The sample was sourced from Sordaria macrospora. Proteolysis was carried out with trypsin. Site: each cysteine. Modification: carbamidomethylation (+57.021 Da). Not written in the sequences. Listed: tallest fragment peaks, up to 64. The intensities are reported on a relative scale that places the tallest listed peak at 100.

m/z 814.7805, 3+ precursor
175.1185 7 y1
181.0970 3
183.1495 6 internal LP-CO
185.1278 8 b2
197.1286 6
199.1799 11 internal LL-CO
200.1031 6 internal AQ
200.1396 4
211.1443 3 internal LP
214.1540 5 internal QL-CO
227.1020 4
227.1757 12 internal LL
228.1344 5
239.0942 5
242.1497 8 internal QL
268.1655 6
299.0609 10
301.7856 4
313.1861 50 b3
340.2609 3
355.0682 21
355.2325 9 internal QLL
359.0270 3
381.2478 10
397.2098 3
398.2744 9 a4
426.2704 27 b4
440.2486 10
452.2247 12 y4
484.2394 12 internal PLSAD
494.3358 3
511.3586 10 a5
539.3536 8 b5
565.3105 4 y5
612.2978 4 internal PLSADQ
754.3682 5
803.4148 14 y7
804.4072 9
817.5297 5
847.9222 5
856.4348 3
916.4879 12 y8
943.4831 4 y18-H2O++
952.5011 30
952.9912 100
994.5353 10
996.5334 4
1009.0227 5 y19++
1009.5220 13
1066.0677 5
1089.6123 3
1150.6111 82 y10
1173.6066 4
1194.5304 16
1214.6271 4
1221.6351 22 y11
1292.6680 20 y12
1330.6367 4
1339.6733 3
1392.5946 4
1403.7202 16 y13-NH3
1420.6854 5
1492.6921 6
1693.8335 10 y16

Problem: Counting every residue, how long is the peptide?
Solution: Length: 23 residues.

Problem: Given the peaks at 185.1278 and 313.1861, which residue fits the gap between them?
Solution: Spacing 128.0583 -> glutamine (Q), residue mass 128.0586.

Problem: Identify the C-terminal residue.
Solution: Arginine, i.e. R.

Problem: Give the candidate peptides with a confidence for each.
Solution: LAQLLPLSADQAAPHLTHIGYGR (prob. 99%)

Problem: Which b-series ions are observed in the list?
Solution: b2, b3, b4 and b5.